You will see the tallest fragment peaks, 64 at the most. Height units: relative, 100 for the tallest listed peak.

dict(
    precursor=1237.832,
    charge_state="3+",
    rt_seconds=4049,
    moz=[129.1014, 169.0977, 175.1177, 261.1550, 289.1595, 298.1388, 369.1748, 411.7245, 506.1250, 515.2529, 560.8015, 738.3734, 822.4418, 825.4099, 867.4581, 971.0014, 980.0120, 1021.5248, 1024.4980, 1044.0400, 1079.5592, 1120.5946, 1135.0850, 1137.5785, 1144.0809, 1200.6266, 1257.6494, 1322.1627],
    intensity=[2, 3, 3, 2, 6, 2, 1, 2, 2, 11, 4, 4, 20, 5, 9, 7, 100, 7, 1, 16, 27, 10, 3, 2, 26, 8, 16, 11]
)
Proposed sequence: S(ph)AS(ph)S(ph)ES(ph)EAENLEAQPQSTVRPEEIPPIPENR
Probability correct: 0.85
Modified residues: phosphorylation on S1, phosphorylation on S3, phosphorylation on S4 and phosphorylation on S6 | Calculated mass: 3710.4829 Da | Share of listed intensity explained: 85% | Bonds covered: 12 of 30 | Source protein: Peptidyl-prolyl cis-trans isomerase G (PPIG, Q13427) | Observed mass: 3710.474 Da
Ions assigned:
y1 175.12
y2 289.16
y7^2+ 411.72
y4 515.25
y7 822.44
y15^2+ 867.46
y17-H2O^2+ 971.00
y17^2+ 980.01
y18^2+ 1044.04
y19^2+ 1079.56
y20-H2O^2+ 1135.09
y20^2+ 1144.08
y21^2+ 1200.63
y22^2+ 1257.65
y23^2+ 1322.16

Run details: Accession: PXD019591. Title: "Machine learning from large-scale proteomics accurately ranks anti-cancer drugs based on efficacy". Taxonomy: Homo sapiens. Cleavage enzyme: trypsin. MS/MS acquired on Q Exactive Plus.